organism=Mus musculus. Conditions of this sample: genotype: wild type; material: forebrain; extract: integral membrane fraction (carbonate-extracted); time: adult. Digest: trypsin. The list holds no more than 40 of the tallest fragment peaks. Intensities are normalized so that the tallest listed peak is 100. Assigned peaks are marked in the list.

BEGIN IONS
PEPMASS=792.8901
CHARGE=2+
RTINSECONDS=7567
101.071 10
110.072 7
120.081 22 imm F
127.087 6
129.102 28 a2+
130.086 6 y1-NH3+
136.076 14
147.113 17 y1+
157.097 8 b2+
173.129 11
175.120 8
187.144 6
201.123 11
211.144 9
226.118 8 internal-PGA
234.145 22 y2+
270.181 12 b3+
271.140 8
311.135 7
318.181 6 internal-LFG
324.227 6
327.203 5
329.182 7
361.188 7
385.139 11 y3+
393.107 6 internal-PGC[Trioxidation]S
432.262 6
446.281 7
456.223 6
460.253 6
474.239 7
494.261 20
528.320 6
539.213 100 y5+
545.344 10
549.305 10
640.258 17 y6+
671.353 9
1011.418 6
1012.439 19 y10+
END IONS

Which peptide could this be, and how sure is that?
* GVLFGVPGAFTPGC[Trioxidation]SK - 90%

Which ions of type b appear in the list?
b2 and b3.

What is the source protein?
Peroxiredoxin-5, mitochondrial (Prdx5, P99029), residues 83 to 98.